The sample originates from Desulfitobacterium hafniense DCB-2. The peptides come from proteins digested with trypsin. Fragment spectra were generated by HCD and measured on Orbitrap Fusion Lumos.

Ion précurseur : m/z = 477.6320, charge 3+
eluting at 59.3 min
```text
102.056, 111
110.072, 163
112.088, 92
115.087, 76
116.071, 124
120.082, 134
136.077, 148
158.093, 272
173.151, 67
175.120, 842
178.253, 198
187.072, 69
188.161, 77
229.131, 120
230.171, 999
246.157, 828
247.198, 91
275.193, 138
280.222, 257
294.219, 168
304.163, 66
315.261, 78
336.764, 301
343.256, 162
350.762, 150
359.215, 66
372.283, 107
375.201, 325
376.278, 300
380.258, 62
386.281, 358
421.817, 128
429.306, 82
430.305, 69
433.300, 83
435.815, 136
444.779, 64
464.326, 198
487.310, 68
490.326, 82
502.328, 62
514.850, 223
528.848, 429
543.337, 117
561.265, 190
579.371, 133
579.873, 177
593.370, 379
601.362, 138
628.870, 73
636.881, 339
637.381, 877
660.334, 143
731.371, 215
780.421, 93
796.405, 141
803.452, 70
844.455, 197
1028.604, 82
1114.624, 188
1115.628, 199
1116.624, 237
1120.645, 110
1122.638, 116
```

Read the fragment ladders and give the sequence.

The precursor has m/z 477.6320 and charge 3+, which gives a neutral mass of 1429.874 Da.

From the C-terminus, the y series, with water plus one proton (19.018) as its origin:
y1 175.120: +156.102 = R
y2 246.157: +71.037 = A
y3 375.201: +129.044 = E
y(n) 561.265: +186.064 = tentatively W, or A + D, or E + G, order unknown
y(n) 660.334: +99.069 = V
y(n) 731.371: +71.037 = A
y(n) 844.455: +113.084 = L/I
Remainder from the last y ion to MH+: 586.43 = K(+229.16) with the terminal +229.16

Combined: [+229.1629]-K[+229.1629]LAV[186.064 Da]EAR. These steps give only the mass of each gap. L = Leu or Ile.

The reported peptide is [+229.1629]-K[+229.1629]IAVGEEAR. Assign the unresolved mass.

The gap of 186.064 is GE, calculated 186.064.
The whole peptide comes to 1429.866 Da, against 1429.874 measured.

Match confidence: near certain, 99%
Labelled peaks:
m/z 230.17: whole tag
m/z 175.12: y1
m/z 246.16: y2
m/z 528.85: b6 2+
m/z 593.37: b7 2+
m/z 386.28: b3 2+
m/z 375.20: y3
m/z 158.09: y1-NH3
m/z 731.37: y7
m/z 464.33: b5 2+
m/z 844.46: y8
m/z 561.27: y5
m/z 294.22: b1 2+
m/z 350.76: b2 2+
m/z 660.33: y6
m/z 435.82: b4 2+
m/z 229.13: y2-NH3
m/z 102.06: immonium E
m/z 112.09: immonium R-NH3